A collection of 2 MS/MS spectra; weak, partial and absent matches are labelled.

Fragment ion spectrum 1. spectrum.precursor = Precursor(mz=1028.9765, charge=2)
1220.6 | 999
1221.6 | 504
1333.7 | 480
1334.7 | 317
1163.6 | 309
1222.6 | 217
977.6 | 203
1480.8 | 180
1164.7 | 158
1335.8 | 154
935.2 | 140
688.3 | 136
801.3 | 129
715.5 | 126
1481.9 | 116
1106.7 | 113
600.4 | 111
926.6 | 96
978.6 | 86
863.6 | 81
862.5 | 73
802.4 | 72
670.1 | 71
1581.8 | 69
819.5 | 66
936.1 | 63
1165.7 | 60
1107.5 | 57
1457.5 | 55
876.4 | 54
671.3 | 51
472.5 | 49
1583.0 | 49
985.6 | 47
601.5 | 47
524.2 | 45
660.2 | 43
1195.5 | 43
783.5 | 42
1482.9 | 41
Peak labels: no ion series assigned
Proposed peptides: no confident match
Neutral mass: 2055.938 Da

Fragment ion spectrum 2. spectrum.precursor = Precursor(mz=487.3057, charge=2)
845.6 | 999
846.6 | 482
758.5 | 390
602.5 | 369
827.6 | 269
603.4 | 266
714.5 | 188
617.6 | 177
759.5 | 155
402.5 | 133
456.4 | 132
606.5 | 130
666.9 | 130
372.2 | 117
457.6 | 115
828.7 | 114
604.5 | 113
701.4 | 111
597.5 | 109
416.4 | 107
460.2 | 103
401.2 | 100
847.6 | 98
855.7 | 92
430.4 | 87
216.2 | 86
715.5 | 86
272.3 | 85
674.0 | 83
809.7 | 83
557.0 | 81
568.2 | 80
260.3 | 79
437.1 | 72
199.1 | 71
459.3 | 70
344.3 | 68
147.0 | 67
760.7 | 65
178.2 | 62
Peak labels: y1 (147.0); b2-NH3 (199.1); b2 (216.2); y2 (260.3); y4 (460.2); y6 (701.4); b7 (714.5); b7 isotope (715.5); y7 (758.5); y7 isotope (759.5); b8 (827.6); b8 isotope (828.7)
Proposed peptides:
  SKGIQSILK 80%
Neutral mass: 972.597 Da

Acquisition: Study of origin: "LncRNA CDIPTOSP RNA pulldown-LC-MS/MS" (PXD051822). Source organism: Homo sapiens. Digestion was done with trypsin. MS instrument: LTQ Orbitrap Velos. Low-resolution MS/MS; allow 0.5 m/z on fragment masses.